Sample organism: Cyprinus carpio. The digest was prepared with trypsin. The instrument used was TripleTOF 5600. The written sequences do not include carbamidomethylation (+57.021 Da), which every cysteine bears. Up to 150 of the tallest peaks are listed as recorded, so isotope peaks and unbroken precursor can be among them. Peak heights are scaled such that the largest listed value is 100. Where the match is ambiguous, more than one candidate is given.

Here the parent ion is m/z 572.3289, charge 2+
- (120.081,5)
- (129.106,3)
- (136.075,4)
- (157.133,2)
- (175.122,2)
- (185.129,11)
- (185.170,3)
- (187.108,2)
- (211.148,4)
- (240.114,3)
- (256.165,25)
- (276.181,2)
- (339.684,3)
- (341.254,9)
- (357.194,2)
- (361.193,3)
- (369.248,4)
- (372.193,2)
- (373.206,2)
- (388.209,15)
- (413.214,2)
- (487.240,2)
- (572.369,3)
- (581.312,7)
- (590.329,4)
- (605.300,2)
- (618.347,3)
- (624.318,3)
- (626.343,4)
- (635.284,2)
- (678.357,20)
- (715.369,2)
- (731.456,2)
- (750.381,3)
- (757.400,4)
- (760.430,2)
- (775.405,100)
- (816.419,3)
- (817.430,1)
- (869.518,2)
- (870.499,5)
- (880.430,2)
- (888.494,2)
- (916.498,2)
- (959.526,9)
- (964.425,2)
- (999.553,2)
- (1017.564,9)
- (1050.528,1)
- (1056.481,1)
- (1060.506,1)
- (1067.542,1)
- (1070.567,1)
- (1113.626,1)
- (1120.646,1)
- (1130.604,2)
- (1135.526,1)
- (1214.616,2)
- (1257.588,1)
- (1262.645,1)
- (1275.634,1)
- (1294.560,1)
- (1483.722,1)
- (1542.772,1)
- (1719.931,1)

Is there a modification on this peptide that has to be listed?
No, none to report.

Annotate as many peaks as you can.
175.12 y1 +R, 581.31 y5, 678.36 y6 +P, 339.68 y6²⁺, 775.41 y7 +P, 388.21 y7²⁺, 888.49 y8 +L, 959.53 y9 +A, 185.13 b2 +LA, 256.17 b3 +A, 369.25 b4 +L, 757.40 y7-H2O, 870.50 y8-H2O, 157.13 a2, 341.25 a4, 120.08 immonium F

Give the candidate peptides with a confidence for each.
- LAALPPAFSTR - 0.99